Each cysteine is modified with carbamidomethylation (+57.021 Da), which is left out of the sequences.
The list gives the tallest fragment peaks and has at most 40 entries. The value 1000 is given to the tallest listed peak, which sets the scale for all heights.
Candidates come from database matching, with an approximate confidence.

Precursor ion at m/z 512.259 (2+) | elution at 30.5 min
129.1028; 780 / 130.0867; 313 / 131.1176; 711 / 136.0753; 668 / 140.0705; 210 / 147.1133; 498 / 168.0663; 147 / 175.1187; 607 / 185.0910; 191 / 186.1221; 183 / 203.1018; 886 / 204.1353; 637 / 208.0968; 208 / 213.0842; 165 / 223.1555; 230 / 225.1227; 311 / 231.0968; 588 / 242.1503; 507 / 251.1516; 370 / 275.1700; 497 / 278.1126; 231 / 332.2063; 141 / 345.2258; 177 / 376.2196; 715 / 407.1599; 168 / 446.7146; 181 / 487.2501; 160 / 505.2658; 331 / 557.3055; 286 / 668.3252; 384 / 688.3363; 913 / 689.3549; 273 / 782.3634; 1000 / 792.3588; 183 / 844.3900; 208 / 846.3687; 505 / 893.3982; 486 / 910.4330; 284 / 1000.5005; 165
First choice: IQNYETAGK
Confidence in the match: 0.99
Modified residues: none | Intensity explained: 63% | Bond coverage: 8 of 8 | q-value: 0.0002 | Source protein: Nestin (Nes, P21263) | Position in protein: 548-556 | Neutral mass: 1022.503 Da | Order not shown by the fragments: none
Peak annotations:
* 129.1028 = y1-H2O
* 130.0867 = y1-NH3
* 136.0753 = imm Y
* 147.1133 = y1
* 186.1221 = y2-H2O
* 203.1018 = internal ET-CO
* 204.1353 = y2
* 225.1227 = b2-NH3
* 231.0968 = internal ET
* 242.1503 = b2
* 275.1700 = y3
* 278.1126 = internal NY
* 376.2196 = y4
* 407.1599 = internal NYE
* 446.7146 = y8-H2O²⁺
* 487.2501 = y5-H2O
* 505.2658 = y5
* 668.3252 = y6
* 782.3634 = y7
* 893.3982 = y8-NH3
* 910.4330 = y8

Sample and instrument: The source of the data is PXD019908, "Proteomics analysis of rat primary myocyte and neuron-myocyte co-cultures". The sample was sourced from Rattus norvegicus. Conditions of this sample: material: neonatal cardiomyocyte and sympathetic neuron co-culture cells; treatment: co-culture with sympathetic stellate neurons. The digest was prepared with trypsin. Data were collected on Q Exactive.